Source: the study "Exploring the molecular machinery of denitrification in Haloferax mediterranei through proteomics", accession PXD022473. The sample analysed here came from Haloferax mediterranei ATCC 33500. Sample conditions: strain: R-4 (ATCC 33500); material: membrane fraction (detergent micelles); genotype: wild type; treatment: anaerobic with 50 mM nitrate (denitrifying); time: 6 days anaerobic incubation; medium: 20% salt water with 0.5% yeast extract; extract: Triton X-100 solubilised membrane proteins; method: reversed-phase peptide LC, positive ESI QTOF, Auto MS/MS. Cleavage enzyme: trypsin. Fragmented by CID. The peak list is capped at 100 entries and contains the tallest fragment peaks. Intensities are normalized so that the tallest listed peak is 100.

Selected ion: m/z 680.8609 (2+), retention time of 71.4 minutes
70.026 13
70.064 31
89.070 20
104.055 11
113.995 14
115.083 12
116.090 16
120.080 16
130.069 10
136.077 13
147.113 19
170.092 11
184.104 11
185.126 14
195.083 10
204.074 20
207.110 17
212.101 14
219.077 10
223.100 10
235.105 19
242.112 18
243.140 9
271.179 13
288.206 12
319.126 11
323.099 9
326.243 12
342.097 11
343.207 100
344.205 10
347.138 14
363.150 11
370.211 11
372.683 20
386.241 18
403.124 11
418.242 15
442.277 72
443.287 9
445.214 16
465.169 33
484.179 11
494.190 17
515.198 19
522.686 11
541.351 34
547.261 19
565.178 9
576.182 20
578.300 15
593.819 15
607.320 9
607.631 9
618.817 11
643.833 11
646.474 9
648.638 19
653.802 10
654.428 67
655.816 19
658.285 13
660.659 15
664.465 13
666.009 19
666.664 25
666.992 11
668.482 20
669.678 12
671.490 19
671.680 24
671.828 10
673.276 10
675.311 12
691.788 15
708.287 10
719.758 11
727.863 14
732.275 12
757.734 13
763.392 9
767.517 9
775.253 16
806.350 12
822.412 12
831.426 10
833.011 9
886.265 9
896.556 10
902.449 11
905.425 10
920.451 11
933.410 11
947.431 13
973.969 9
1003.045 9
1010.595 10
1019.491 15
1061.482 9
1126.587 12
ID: FSDDELLVVPAR
Estimated confidence: 99%
Runners-up: none close
Mods: none; Formula: C61H97N15O20; Calculated mass: 1359.7034 Da; Precursor error: +2.8 ppm; Backbone bonds with an ion: 8 of 11; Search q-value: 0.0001; Neutral mass: 1359.707 Da; Residues whose order the peaks leave open: P10-R12
Ion assignments:
70.06 → imm. P
120.08 → imm. F
207.11 → a2
235.11 → b2
326.24 → LLV internal
343.21 → y3
442.28 → y4
465.17 → b4
541.35 → y5
576.18 → b5-18
607.32 → y11^2
654.43 → y6
767.52 → y7
896.56 → y8